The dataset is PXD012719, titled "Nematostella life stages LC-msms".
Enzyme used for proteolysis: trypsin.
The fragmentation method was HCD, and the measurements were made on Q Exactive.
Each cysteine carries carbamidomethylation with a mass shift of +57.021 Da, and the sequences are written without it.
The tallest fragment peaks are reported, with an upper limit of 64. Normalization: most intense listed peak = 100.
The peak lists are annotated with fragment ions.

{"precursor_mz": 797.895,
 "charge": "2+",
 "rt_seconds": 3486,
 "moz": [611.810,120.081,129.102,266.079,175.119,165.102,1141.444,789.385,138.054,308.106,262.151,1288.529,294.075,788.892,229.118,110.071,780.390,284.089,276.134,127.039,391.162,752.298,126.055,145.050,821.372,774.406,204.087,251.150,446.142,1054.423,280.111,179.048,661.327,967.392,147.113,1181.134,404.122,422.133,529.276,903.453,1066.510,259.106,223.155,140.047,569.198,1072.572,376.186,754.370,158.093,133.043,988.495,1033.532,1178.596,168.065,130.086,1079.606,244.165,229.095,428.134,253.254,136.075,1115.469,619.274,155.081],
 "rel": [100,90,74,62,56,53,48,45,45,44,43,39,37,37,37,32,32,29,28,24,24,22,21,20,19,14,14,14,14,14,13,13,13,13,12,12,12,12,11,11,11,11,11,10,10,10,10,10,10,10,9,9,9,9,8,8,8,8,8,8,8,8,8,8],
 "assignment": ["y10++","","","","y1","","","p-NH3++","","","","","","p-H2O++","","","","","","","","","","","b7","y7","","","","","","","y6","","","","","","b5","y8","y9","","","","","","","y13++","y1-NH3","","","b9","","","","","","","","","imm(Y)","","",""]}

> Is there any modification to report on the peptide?
No, none to report.

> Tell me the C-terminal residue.
The residue is arginine (R).

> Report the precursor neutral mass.
First m/z − 1.00728, then × 2: 1593.775 Da.

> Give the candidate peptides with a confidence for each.
SGIDRYEIVSGNER (confidence 99%)

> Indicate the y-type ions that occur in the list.
y1, y6, y7, y8, y9, y10 and y13.

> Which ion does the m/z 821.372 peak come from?
m/z 821.372 is b7: the first 7 residues (SGIDRYE), charge 1+.

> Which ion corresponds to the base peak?
m/z 611.810 = y10++; the last 10 residues (RYEIVSGNER), charge 2+.